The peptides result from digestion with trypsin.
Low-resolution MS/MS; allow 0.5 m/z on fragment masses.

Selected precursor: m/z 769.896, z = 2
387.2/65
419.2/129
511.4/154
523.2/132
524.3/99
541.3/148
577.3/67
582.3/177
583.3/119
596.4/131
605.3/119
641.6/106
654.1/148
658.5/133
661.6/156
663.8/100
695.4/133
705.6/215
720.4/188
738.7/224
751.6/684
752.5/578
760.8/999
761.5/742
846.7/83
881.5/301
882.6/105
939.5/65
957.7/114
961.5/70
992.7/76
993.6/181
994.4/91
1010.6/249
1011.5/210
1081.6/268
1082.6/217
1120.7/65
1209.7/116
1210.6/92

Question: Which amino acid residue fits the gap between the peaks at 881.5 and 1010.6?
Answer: The step is 129.1; glutamate (E) has residue mass 129.0 and matches it.

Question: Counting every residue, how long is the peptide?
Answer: Length: 13 residues.

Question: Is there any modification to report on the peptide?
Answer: No.

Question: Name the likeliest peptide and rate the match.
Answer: ESLKAEWLYSQGK, 99%

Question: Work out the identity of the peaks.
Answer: 419.2 = y4+ | 511.4 = b5-H2O+ | 541.3 = y9++ | 582.3 = y5+ | 605.3 = y10++ | 658.5 = b6+ | 695.4 = y6+ | 705.6 = y12++ | 760.8 = precursor-H2O++ | 881.5 = y7+ | 882.6 = y7+ isotope | 939.5 = b8-H2O+ | 957.7 = b8+ | 1010.6 = y8+ | 1081.6 = y9+ | 1082.6 = y9+ isotope | 1120.7 = b9+ | 1209.7 = y10+ | 1210.6 = y10+ isotope

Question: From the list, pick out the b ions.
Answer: b6, b8 and b9.

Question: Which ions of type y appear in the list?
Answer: y4, y5, y6, y7, y8, y9, y10 and y12.

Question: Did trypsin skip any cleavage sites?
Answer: n = 1; after K4.